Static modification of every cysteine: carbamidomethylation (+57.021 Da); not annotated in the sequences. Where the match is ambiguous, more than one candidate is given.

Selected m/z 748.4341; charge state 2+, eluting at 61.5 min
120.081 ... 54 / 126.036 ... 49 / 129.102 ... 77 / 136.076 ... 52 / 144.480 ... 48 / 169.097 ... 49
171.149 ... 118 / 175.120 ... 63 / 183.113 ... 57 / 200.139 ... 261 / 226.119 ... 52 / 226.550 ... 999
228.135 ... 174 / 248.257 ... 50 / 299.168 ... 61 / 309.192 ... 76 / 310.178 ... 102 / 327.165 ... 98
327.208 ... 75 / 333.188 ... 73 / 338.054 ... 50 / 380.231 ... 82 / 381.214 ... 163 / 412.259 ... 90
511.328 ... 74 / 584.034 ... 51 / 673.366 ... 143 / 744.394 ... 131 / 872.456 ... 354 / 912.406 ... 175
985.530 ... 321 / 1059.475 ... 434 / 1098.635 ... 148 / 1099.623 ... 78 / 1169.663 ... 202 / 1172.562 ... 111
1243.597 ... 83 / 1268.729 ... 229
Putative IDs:
1) QVVALIQAGEIQAR, probability 0.99
PTMs: none; Formula: C65H114N20O20; Bond coverage: 8 of 13; From protein: PCI domain-containing protein (FOMPIDRAFT_1025401, S8DZ00); Protein positions: 333-346; Residues whose order the peaks leave open: Q1-V2, G9-A13
Peak assignments: [(872.46, "y8"), (985.53, "y9"), (200.14, "a2"), (1268.73, "y12"), (1169.66, "y11"), (228.14, "b2"), (381.21, "b4-NH3"), (1098.64, "y10"), (673.37, "y6"), (744.39, "y7"), (310.18, "b3-NH3"), (380.23, "b4-H2O"), (309.19, "b3-H2O"), (327.21, "b3"), (511.33, "b5"), (175.12, "y1")]

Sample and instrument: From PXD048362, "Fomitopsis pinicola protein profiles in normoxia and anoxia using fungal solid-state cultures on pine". Sample: Fomitopsis pinicola. Protease: trypsin. Instrument for these spectra: Orbitrap Exploris 480.